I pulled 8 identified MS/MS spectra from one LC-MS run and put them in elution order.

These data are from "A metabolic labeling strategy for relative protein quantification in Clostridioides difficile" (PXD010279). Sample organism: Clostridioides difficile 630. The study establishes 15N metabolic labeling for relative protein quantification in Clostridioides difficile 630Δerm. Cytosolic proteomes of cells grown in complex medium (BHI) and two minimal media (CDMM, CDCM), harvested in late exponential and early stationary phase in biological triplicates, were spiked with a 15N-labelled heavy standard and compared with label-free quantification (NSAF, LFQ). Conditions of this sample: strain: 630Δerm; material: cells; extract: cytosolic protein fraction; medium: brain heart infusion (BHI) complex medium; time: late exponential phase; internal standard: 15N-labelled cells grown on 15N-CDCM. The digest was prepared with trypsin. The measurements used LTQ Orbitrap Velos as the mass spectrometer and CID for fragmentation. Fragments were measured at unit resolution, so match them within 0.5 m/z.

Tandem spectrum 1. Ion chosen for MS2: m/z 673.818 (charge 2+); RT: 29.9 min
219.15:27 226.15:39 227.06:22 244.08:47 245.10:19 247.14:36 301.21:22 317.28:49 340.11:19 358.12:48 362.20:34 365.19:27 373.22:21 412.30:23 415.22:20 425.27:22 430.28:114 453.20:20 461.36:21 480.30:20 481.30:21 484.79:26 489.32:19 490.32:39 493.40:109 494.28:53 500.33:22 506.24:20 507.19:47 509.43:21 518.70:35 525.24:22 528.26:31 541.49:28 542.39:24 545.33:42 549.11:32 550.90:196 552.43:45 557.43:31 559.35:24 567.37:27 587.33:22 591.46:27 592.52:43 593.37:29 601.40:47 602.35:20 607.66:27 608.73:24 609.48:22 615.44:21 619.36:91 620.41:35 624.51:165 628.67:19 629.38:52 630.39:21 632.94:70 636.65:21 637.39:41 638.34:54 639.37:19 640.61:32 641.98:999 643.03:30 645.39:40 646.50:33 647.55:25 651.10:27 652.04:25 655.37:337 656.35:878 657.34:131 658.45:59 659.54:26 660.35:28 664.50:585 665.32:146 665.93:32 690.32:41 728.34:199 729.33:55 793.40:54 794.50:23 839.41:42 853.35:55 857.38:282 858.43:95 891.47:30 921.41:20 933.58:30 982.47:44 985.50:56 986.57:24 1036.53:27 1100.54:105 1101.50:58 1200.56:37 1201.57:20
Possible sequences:
- VFDKEAYEM[+15.9949]AK, secure
Formula: C60H91N13O20S; Intensity explained: 37%; Bonds covered: 9 of 10; Protein: ATP-dependent 6-phosphofructokinase (pfkA, Q180P4); Location: 305-315; Residues whose order the peaks leave open: M9-A10
Marked peaks: a2+ = 219.15; b2+ = 247.14; b3+ = 362.20; y3+ = 365.19; b4+ = 490.32; y8++ = 493.40; y4+ = 494.28; y9++ = 550.90; b5-H2O+ = 601.40; b5+ = 619.36; b5+ isotope = 620.41; y10++ = 624.51; y5+ = 657.34; y5+ isotope = 658.45; prec-H2O++ = 664.50; b6+ = 690.32; y6+ = 728.34; y6+ isotope = 729.33; y7-H2O+ = 839.41; y7+ = 857.38; y7+ isotope = 858.43; b8+ = 982.47; y8+ = 985.50; y8+ isotope = 986.57; y9+ = 1100.54; b10+ = 1200.56; b10+ isotope = 1201.57

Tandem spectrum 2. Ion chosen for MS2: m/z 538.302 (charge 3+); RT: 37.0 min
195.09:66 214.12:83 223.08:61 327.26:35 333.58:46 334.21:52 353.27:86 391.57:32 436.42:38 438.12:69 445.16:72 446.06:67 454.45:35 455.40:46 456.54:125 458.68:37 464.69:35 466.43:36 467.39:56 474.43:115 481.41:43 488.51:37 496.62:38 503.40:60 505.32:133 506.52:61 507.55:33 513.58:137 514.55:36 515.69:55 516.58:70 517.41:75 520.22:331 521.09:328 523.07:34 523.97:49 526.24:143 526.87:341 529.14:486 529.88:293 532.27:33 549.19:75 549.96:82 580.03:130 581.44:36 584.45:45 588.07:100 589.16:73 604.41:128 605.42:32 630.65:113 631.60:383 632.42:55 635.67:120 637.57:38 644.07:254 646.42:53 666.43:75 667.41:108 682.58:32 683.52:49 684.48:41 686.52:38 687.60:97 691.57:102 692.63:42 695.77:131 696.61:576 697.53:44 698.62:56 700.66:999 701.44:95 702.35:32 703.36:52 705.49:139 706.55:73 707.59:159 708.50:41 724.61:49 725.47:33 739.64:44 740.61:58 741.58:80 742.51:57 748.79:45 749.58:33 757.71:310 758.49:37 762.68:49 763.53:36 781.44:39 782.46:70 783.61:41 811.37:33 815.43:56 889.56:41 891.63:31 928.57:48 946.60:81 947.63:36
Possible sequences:
- VNLQKPDITTEQVK, secure
Formula: C70H121N19O24; Intensity explained: 26%; Bonds covered: 7 of 13; Protein: Vancomycin resistance protein, vanW family (CD630_21490, Q185T7); Location: 208-221; Residues whose order the peaks leave open: K5-I8, E11-K14
Marked peaks: b2+ = 214.12; b3+ = 327.26; y6++ = 353.27; y4+ = 503.40; b9++ or y13+++ = 505.32; y10++ = 580.03; y5+ = 604.41; y5+ isotope = 605.42; y11++ = 644.07; y12-H2O++ = 691.57; y12++ = 700.66; y6+ = 705.49; y6+ isotope = 706.55; y13++ = 757.71

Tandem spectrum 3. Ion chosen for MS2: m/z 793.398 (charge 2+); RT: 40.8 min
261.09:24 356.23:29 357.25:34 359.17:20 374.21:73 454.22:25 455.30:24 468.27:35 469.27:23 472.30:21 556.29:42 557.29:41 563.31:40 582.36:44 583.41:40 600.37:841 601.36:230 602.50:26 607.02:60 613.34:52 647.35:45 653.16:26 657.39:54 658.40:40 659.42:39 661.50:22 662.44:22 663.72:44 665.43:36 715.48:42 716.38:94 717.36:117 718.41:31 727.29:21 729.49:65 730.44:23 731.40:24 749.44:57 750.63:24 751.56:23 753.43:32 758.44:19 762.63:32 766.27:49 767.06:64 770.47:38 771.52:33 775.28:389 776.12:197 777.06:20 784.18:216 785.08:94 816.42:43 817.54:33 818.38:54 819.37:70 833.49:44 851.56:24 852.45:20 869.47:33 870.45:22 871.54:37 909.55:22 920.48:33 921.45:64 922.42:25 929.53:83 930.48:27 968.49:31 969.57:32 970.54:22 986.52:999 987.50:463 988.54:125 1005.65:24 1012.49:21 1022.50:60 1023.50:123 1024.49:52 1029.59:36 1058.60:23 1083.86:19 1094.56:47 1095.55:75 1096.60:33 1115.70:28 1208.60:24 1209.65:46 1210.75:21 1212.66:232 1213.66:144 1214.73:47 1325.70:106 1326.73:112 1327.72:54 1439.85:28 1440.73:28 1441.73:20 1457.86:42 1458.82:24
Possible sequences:
- KMNPGELTDPEINK, secure
Formula: C67H112N18O24S; Intensity explained: 53%; Bonds covered: 9 of 13; Residues whose order the peaks leave open: K1-M2, P10-I12, N13-K14
Marked peaks: b4-NH3+ = 454.22; y5-H2O+ = 582.36; y5+ = 600.37; y5+ isotope = 601.36; b6+ = 657.39; y6+ = 715.48; b7-NH3+ = 753.43; b7+ = 770.47; prec-H2O++ = 784.18; y7+ = 816.42; b8+ = 871.54; y8+ = 929.53; y8+ isotope = 930.48; b9-H2O+ = 968.49; b9-NH3+ = 969.57; b9-NH3+ isotope = 970.54; b9+ = 986.52; b9+ isotope = 987.50; y9+ = 1058.60; y10+ = 1115.70; y11+ = 1212.66; y11+ isotope = 1213.66; b12+ = 1325.70; y12+ = 1326.73; y12+ isotope = 1327.72

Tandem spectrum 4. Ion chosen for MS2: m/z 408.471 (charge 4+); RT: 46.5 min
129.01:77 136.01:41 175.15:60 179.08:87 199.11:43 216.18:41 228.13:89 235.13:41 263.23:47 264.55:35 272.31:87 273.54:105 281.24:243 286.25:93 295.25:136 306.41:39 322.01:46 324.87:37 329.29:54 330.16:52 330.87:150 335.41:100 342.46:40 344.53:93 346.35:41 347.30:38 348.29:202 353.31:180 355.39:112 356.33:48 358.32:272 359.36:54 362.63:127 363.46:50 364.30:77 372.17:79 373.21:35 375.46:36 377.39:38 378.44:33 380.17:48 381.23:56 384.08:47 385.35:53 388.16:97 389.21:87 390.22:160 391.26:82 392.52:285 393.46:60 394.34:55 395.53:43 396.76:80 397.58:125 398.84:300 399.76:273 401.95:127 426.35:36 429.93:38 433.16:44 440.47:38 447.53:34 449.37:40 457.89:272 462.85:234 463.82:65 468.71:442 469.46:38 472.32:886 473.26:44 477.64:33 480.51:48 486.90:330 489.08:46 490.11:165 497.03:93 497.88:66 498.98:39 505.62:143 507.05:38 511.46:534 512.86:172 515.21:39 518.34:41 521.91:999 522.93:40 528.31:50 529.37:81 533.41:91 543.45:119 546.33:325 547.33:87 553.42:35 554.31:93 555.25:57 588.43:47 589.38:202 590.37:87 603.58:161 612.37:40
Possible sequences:
- VKPTYVM[+15.9949]HLPNTSK, secure
Formula: C73H119N19O21S; Intensity explained: 41%; Bonds covered: 8 of 13; Protein: 2-hydroxyacyl-CoA dehydratase (CD630_17490, Q186V7); Location: 118-131; Residues whose order the peaks leave open: P3-T4, P10-K14
Marked peaks: immonium Y = 136.01; b2+ = 228.13; b5++ = 295.25; y7++ = 398.84; b4+ = 426.35; y12+++ = 468.71; y8++ = 472.32; b8++ = 486.90; y13+++ = 511.46; y9++ = 521.91; b9++ = 543.45; y5+ = 546.33; y5+ isotope = 547.33; b5+ = 589.38; b5+ isotope = 590.37; y10++ = 603.58

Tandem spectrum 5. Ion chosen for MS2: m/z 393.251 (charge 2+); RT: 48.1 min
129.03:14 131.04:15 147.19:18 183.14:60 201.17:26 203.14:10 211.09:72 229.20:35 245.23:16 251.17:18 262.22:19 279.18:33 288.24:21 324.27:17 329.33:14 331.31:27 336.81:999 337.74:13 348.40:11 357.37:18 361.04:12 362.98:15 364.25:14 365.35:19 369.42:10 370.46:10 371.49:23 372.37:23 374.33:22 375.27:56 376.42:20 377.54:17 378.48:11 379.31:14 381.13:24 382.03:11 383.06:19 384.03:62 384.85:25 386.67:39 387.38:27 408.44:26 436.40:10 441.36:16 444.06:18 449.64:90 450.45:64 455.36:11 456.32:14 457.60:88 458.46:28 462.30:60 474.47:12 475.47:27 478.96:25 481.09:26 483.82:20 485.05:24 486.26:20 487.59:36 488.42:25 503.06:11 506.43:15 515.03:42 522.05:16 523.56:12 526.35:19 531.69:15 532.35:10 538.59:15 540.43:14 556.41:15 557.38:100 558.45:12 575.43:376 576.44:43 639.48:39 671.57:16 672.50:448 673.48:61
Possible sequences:
- LPLMALK, secure
Formula: C37H68N8O8S; Intensity explained: 58%; Bonds covered: 5 of 6; Protein: Oxidoreductase (CD630_31910, Q181V5); Location: 78-84; Residues whose order the peaks leave open: A5-L6
Marked peaks: a2+ = 183.14; y5++ = 288.24; y3+ = 331.31; y6++ = 336.81; y4+ = 462.30; y5-H2O+ = 557.38; y5-H2O+ isotope = 558.45; y5+ = 575.43; y5+ isotope = 576.44; b6+ = 639.48; y6+ = 672.50; y6+ isotope = 673.48

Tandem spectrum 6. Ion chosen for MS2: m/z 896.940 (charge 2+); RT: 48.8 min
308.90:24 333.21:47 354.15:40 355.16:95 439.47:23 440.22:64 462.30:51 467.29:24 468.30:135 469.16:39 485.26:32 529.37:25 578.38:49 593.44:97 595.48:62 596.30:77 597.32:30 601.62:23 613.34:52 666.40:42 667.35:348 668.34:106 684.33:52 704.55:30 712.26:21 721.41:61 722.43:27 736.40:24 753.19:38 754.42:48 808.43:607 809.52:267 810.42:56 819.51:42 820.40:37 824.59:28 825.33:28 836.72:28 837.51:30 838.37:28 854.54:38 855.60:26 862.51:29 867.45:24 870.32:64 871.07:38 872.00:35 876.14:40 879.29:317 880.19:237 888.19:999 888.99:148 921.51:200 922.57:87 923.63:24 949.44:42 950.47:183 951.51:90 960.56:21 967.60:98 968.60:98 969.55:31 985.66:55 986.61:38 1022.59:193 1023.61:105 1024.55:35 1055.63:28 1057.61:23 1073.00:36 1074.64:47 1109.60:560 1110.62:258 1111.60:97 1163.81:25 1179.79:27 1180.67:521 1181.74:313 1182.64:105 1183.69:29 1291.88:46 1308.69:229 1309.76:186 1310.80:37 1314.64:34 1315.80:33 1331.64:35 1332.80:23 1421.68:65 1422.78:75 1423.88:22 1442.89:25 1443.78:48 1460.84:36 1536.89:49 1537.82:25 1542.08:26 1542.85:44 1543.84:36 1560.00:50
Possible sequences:
- QGADLQASTISQMEVSK, secure
Formula: C73H125N21O29S; Intensity explained: 70%; Bonds covered: 12 of 16; Protein: Aminotransferase (CD630_36640, Q181R8); Location: 263-279; Residues whose order the peaks leave open: Q1-A3, V15-K17
Marked peaks: y3+ = 333.21; b4-H2O+ = 354.15; b4-NH3+ = 355.16; y4+ = 462.30; b5-H2O+ = 467.29; b5-NH3+ = 468.30; b5-NH3+ isotope = 469.16; b5+ = 485.26; y5+ = 593.44; b6-NH3+ = 596.30; b6-NH3+ isotope = 597.32; b6+ = 613.34; b7-H2O+ = 666.40; b7-NH3+ = 667.35; b7-NH3+ isotope = 668.34; b7+ = 684.33; y6+ = 721.41; y6+ isotope = 722.43; b8-NH3+ = 754.42; y7+ = 808.43; y7+ isotope = 809.52; b9-H2O+ = 854.54; b9-H2O+ isotope = 855.60; prec-H2O++ = 888.19; y8+ = 921.51; y8+ isotope = 922.57; b10-H2O+ = 967.60; b10+ = 985.66; b10+ isotope = 986.61; y9+ = 1022.59; y9+ isotope = 1023.61; b11-NH3+ = 1055.63; y10+ = 1109.60; y10+ isotope = 1110.62; y11+ = 1180.67; y11+ isotope = 1181.74; y12+ = 1308.69; y12+ isotope = 1309.76; b13-NH3+ = 1314.64; b13-NH3+ isotope = 1315.80; b13+ = 1331.64; b13+ isotope = 1332.80; y13+ = 1421.68; b14-NH3+ = 1443.78; b14+ = 1460.84; y14+ = 1536.89; y14+ isotope = 1537.82

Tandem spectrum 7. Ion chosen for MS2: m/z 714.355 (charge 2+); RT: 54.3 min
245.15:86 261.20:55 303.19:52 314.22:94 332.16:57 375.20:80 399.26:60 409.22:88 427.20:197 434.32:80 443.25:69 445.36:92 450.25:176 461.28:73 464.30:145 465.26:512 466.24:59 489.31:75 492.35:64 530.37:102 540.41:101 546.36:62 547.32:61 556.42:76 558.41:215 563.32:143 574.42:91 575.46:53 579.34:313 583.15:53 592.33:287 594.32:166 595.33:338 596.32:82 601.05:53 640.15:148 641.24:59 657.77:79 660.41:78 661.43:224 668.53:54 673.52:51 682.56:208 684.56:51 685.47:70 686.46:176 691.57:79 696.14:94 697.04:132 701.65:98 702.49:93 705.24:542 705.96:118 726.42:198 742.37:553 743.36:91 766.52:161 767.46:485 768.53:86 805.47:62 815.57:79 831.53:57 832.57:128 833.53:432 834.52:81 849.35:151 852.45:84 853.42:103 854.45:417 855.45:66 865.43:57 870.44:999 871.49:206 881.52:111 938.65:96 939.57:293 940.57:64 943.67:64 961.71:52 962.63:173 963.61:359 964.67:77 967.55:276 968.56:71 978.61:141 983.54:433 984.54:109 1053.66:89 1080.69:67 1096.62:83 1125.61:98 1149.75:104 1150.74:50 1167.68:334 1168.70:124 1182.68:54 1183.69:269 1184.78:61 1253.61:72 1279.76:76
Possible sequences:
- LMSLIQYEM[+15.9949]QR, secure
Formula: C61H102N16O19S2; Intensity explained: 39%; Bonds covered: 9 of 10; Residues whose order the peaks leave open: L1-M2
Marked peaks: b2+ = 245.15; y2+ = 303.19; b3-H2O+ = 314.22; b3+ = 332.16; b4+ = 445.36; y3+ = 450.25; y7++ = 492.35; a5+ = 530.37; b5-H2O+ = 540.41; b5+ = 558.41; y4+ = 579.34; y9++ = 592.33; b6-H2O+ = 668.53; b6+ = 686.46; prec-H2O++ = 705.24; y5+ = 742.37; y5+ isotope = 743.36; b7-H2O+ = 831.53; b7-NH3+ = 832.57; y6-H2O+ = 852.45; y6-NH3+ = 853.42; y6+ = 870.44; y6+ isotope = 871.49; b8+ = 978.61; y7+ = 983.54; y7+ isotope = 984.54; y8+ = 1096.62; b9+ = 1125.61; y9+ = 1183.69; y9+ isotope = 1184.78; b10+ = 1253.61

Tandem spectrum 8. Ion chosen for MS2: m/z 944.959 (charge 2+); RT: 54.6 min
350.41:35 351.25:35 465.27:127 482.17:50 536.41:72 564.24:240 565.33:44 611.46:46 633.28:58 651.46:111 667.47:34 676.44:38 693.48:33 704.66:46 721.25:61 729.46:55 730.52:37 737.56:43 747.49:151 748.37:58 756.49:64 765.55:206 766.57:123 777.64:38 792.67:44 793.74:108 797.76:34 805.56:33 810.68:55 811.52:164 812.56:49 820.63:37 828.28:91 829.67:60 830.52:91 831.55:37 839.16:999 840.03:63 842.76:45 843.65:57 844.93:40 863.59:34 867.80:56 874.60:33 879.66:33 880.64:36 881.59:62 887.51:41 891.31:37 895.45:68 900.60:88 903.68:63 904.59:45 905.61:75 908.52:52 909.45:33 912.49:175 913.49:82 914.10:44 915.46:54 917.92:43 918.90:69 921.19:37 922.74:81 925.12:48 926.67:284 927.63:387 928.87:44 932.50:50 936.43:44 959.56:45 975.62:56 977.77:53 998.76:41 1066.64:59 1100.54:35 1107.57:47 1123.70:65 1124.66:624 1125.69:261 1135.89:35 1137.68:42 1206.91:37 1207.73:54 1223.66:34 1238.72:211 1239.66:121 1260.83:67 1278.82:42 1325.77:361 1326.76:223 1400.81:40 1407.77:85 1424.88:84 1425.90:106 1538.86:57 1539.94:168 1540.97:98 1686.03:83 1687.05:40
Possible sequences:
- VIHDVSNPDTSIEMFGK, secure
Formula: C82H129N21O28S; Intensity explained: 58%; Bonds covered: 12 of 16; Protein: L-lactate oxidase (CD630_12630, Q18BC8); Location: 61-77; Residues whose order the peaks leave open: V1-I2, P8-D9, S11-I12, G16-K17
Marked peaks: b3+ = 350.41; y3+ = 351.25; b4+ = 465.27; a5+ = 536.41; b5+ = 564.24; b5+ isotope = 565.33; y5+ = 611.46; b6+ = 651.46; a7+ = 737.56; b7-H2O+ = 747.49; b7-H2O+ isotope = 748.37; b7+ = 765.55; b7+ isotope = 766.57; y7+ = 811.52; y7+ isotope = 812.56; y15++ = 839.16; y8+ = 912.49; y8+ isotope = 913.49; b9-H2O+ = 959.56; y10-NH3+ = 1107.57; y10+ = 1124.66; y10+ isotope = 1125.69; a11+ = 1137.68; y11+ = 1238.72; y11+ isotope = 1239.66; b12-H2O+ = 1260.83; b12+ = 1278.82; y12+ = 1325.77; y12+ isotope = 1326.76; b13+ = 1407.77; y13+ = 1424.88; b14+ = 1538.86; y14+ = 1539.94; y14+ isotope = 1540.97; b15+ = 1686.03; b15+ isotope = 1687.05